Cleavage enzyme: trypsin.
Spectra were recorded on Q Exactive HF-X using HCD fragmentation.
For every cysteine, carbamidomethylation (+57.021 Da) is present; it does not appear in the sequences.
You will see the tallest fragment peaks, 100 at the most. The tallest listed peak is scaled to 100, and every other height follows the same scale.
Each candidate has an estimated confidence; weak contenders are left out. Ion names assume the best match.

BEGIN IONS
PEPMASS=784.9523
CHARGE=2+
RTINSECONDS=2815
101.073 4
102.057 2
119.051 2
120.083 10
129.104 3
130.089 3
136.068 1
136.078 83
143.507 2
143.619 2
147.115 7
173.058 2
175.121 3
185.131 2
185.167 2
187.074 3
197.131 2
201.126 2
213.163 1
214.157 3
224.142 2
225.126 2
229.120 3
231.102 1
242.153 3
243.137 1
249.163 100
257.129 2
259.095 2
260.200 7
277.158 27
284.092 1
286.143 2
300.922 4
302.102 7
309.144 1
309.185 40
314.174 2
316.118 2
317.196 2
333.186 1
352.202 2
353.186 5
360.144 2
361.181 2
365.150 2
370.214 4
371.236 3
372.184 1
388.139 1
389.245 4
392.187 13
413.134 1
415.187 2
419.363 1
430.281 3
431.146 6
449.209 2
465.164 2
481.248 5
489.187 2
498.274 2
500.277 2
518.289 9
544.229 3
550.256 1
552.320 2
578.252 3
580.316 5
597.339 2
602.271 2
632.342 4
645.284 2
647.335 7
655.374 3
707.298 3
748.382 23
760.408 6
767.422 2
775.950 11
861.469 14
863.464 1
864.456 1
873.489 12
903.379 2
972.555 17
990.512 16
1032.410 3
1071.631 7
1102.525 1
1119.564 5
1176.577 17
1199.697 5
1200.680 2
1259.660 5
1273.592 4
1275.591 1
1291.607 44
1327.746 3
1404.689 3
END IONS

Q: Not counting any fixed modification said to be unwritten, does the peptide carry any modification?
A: No modifications to list.

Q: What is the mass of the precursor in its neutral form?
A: A neutral mass of 1567.890 Da follows from (m/z − 1.00728) × 2.

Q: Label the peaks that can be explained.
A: 972.555 y9 | 873.489 y8 | 775.950 parent-H2O²⁺ | 1071.631 y10 | 760.408 y7 | 580.316 b5-NH3 | 481.248 b4-NH3 | 353.186 b3-NH3 | 1199.697 y11 | 632.342 y6 | 370.214 b3 | 101.073 a1 | 214.157 a2 | 175.121 y1 | 1327.746 y12 | 242.153 b2 | 655.374 y12-H2O²⁺ | 430.281 y4 | 597.339 b5 | 498.274 b4 | 352.202 b3-H2O | 224.142 b2-H2O | 225.126 b2-NH3 | 317.196 y3

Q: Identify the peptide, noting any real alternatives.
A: QLQQVVLQSDLAAR (prob. 99%)
Likely co-fragmented peptide: YLDGEEITEEELK (2+), giving 147.115 y1 | 260.200 y2 | 277.158 b2 | 389.245 y3 | 392.187 b3 | 449.209 b4 | 518.289 y4 | 578.252 b5 | 647.335 y5 | 707.298 b6 | 748.382 y6 | 861.469 y7 | 990.512 y8 | 1176.577 y10 | 1291.607 y11 | 1404.689 y12